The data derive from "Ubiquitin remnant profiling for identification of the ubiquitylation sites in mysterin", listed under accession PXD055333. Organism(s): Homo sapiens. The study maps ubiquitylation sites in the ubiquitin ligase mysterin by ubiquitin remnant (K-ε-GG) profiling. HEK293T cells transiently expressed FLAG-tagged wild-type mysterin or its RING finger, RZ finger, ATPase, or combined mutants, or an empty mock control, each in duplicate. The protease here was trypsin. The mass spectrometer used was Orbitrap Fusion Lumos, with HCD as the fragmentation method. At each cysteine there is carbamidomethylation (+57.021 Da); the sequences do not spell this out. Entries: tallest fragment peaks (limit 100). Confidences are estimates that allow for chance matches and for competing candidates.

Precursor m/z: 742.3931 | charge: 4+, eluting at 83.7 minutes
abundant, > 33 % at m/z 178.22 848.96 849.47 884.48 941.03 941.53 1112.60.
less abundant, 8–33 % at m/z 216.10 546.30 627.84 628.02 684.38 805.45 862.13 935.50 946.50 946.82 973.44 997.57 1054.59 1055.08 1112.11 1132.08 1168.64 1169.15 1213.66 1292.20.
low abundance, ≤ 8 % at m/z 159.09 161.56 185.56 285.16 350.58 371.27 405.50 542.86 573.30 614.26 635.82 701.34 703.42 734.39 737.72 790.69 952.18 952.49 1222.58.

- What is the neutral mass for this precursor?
  First m/z − 1.00728, then × 4: 2965.543 Da.

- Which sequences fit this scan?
  IGNTGGMLDNILASK[GG]LYRPGSVAYVSR, probability 0.99

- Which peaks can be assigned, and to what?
  935.50 → y(9)
546.30 → y(10)^2
627.84 → y(11)^2
684.38 → y(12)^2
805.45 → y(13)^2
848.96 → y(14)^2
884.48 → y(15)^2
941.03 → y(16)^2
997.57 → y(17)^2
1054.59 → y(18)^2
1112.11 → y(19)^2
1168.64 → y(20)^2
285.16 → b(3)
973.44 → b(10)
614.26 → b(7)-17
216.10 → internal NT
849.47 → y(14)^2 iso1
941.53 → y(16)^2 iso1
1055.08 → y(18)^2 iso1
1112.60 → y(19)^2 iso1
1169.15 → y(20)^2 iso1

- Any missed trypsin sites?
  Count: 0.

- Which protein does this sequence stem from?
  ATP-citrate synthase (ACLY, P53396), residues 636 to 662.

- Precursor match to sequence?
  By calculation the m/z is 742.3934, which means an error of -0.4 ppm.